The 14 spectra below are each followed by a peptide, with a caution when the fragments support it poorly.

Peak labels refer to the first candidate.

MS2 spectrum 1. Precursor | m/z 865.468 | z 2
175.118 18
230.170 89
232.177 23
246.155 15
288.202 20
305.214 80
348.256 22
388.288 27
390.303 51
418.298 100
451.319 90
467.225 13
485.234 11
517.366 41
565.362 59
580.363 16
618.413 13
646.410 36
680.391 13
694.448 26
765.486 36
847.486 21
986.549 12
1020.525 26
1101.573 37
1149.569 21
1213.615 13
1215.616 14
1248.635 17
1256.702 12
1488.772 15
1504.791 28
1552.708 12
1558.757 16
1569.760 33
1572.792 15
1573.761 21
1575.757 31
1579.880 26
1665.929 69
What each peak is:
305.21: whole tag
390.30: a_1
418.30: b_1
451.32: y_1
517.37: b_2
565.36: y_2
618.41: a_3
646.41: b_3
680.39: y_3
986.55: b_6-CH4SO
1020.53: y_6-CH4SO
1101.57: b_7-CH4SO
1149.57: y_7-CH4SO
1215.62: b_8-CH4SO
1248.64: y_8-CH4SO
Candidate: [TMTpro]-IVEM[Oxidation]EQDNK[TMTpro]
Chance of being right: 0.80

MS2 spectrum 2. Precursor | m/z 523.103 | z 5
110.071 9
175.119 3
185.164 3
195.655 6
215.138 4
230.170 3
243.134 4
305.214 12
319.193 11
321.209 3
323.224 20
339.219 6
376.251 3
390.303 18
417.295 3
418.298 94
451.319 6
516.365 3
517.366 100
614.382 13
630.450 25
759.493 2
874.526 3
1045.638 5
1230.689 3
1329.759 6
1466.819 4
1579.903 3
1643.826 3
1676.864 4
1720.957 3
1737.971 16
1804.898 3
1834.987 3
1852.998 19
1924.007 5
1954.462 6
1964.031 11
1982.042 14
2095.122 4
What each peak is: no ion series assigned
Candidate: not identified

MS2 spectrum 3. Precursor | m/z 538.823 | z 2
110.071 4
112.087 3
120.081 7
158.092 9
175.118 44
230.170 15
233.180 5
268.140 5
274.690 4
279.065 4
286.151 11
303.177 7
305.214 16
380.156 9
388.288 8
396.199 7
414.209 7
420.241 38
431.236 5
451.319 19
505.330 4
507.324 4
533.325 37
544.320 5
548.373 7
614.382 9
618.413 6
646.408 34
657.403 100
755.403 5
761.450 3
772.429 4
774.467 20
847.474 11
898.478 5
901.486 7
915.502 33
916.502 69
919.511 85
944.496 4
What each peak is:
112.09: Imm-R-NH3
158.09: y_1-NH3
175.12: y_1
305.21: whole tag
414.21: y_4-NH3
420.24: b_1
431.24: y_4
505.33: a_2
533.33: b_2
544.32: y_5
618.41: a_3
646.41: b_3
657.40: y_6
Candidate: [TMTpro]-DIINAAR
Chance of being right: 0.40

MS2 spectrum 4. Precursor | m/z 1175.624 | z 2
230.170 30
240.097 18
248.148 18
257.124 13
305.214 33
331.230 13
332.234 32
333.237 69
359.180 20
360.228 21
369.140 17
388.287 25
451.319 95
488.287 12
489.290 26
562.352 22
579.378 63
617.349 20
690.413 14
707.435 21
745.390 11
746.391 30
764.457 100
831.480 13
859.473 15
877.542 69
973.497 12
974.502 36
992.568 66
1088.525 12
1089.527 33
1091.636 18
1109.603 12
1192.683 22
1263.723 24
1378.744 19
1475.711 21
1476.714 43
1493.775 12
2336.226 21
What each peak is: no ion series assigned
Candidate: unidentified

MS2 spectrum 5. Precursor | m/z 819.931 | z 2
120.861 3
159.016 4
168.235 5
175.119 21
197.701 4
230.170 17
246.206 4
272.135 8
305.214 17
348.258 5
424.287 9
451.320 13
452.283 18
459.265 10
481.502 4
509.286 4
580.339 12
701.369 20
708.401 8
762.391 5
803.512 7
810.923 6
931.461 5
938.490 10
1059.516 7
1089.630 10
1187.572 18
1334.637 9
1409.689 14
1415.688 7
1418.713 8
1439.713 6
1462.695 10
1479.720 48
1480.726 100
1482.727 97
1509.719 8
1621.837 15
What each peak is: no ion series assigned
Candidate: none found

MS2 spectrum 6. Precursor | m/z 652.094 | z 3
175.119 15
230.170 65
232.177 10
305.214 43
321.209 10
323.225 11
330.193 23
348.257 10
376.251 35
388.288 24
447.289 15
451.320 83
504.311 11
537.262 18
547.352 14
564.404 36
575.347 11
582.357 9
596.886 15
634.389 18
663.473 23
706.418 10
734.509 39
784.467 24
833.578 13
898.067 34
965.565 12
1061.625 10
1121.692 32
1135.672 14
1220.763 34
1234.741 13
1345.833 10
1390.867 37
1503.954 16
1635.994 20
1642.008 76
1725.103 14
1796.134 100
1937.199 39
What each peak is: no ion series assigned
Candidate: unknown

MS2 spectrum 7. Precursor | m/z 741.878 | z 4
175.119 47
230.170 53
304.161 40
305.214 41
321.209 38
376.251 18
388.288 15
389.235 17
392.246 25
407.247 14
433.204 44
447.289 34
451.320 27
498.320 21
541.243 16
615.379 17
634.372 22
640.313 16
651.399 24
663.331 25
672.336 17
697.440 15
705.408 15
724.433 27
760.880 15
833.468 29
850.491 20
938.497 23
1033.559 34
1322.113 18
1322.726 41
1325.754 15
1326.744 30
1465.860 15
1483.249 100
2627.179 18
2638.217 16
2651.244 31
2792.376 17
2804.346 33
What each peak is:
175.12: y_1
304.16: y_2
305.21: whole tag
392.25: b_1
433.20: y_3
541.24: b_2
640.31: b_3
760.88: y_10++
Candidate: [+304.2071]-SC[+45.9877]VEENK[+304.2071]GPEEK[+304.2071]QDEER
Chance of being right: 0.90

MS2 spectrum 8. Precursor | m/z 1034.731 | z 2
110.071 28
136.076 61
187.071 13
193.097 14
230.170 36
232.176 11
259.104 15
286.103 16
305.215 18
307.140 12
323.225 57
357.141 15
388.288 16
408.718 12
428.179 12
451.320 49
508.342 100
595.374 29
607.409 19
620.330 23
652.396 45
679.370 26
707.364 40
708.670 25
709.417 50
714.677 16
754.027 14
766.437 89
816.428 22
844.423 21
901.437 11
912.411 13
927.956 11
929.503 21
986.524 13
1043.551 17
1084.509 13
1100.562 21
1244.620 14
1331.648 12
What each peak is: no ion series assigned
Candidate: unknown

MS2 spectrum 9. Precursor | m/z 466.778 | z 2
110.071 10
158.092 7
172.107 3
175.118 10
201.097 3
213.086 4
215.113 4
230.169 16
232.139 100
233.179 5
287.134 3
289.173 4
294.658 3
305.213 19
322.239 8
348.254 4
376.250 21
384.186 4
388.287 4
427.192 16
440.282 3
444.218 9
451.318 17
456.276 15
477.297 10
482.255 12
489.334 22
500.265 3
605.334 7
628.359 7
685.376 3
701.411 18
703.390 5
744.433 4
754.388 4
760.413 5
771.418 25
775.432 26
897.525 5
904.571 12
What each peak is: no ion series assigned
Candidate: unknown

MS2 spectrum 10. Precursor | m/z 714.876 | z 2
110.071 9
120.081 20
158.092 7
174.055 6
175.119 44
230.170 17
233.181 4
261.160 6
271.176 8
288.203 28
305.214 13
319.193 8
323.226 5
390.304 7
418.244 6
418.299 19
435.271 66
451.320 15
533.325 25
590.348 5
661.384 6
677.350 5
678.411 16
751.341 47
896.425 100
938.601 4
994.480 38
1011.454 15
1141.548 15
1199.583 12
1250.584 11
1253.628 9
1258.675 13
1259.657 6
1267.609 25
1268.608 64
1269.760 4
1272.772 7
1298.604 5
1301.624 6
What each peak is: no ion series assigned
Candidate: not identified

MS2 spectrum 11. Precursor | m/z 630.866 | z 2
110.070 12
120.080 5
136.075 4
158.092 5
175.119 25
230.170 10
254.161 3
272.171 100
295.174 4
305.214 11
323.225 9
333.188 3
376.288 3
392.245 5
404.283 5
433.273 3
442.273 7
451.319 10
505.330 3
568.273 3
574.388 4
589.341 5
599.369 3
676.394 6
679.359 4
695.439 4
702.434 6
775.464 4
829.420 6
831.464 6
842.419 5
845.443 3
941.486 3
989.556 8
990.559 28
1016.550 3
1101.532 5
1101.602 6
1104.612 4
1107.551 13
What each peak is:
158.09: y_1-NH3
175.12: y_1
254.16: y_2-H2O
272.17: y_2
305.21: whole tag
392.25: b_1
505.33: b_2
676.39: b_4
775.46: b_5
989.56: b_7
Candidate: [TMTpro]-SLGNVVDPR
Chance of being right: 0.85
Mods: a TMTpro tag on the N-terminus
Chemical formula: C48[13C]7H94N14[15N]2O17
Matched intensity: 48%
Residues whose order the peaks leave open: G3-N4, V6-D7

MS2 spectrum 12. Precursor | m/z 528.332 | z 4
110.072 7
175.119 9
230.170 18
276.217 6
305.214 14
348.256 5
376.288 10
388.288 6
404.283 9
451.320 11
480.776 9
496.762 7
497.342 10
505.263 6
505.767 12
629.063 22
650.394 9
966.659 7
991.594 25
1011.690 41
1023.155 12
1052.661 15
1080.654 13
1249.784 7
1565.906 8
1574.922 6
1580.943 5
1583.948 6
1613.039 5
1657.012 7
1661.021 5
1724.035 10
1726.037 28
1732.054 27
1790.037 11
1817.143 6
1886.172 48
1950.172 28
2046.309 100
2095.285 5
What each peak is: no ion series assigned
Candidate: unassigned

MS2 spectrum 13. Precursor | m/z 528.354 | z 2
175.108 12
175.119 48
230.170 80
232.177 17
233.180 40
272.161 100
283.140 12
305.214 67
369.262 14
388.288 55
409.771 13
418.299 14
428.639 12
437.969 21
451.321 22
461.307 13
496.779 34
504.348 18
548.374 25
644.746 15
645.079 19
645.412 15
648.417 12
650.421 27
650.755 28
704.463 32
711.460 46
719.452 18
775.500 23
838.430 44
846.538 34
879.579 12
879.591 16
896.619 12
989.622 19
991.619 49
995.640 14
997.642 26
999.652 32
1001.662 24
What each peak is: no ion series assigned
Candidate: unknown

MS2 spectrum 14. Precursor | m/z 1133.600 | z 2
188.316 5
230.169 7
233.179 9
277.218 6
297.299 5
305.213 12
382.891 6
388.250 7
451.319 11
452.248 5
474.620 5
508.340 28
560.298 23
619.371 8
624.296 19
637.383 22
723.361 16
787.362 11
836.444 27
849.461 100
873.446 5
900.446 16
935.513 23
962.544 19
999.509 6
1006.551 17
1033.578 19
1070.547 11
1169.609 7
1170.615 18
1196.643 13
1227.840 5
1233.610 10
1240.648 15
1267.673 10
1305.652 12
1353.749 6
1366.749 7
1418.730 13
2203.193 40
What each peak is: no ion series assigned
Candidate: no peptide assigned

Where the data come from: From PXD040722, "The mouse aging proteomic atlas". Sample: Mus musculus. The peptides result from digestion with trypsin. The mass spectrometer used for acquisition was Orbitrap Fusion Lumos.